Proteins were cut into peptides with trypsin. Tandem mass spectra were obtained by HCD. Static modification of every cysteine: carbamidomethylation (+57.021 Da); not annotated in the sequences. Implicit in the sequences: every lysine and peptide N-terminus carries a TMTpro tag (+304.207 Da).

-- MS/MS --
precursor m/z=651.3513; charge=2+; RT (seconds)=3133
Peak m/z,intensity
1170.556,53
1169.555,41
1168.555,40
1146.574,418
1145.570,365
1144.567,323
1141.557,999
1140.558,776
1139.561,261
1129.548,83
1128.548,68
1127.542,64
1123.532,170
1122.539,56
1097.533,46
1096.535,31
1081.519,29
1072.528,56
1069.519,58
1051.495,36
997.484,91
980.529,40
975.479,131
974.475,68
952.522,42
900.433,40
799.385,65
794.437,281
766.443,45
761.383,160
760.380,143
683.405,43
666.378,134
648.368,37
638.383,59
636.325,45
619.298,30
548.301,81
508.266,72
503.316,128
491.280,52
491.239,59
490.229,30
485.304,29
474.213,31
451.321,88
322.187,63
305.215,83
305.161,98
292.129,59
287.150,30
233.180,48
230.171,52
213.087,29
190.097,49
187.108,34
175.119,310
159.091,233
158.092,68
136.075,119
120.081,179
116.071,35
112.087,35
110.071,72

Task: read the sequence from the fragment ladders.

Charge 2+ and m/z 651.3513 put the neutral mass of the precursor at 1300.688 Da.

y ions in order from the C-terminus, measured from water plus a proton (19.018):
y1 175.119: +156.101 = R
y2 322.187: +147.068 = F
y3 508.266: +186.079 = W
y4 636.325: +128.059 = Q
y5 799.385: +163.060 = Y
y6 900.433: +101.048 = T
Subtracting the last y ion from MH+: 401.26 = P with the terminal +304.21

We read the b series from the N-terminus, starting from a proton (1.007):
b2 503.316: +502.309 = maybe P + T, after taking off the terminal +304.21; order not shown
b3 666.378: +163.062 = Y
b4 794.437: +128.059 = Q
Last b ion to MH+ minus water: 489.25 = a gap (residues unknown)

The matched sequence, PTYQWFR, has a theoretical mass of 1300.689 Da.

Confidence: 99%
Matched peaks: 112.09 imm(R-NH3), 120.08 imm(F), 136.08 imm(Y), 158.09 y1-NH3, 159.09 imm(W), 175.12 y1, 305.16 y2-NH3, 305.22 cleaved tag, 322.19 y2, 485.30 b2-H2O, 491.24 y3-NH3, 503.32 b2, 508.27 y3, 619.30 y4-NH3, 636.33 y4, 638.38 a3, 648.37 b3-H2O, 666.38 b3, 766.44 a4, 794.44 b4, 799.39 y5, 900.43 y6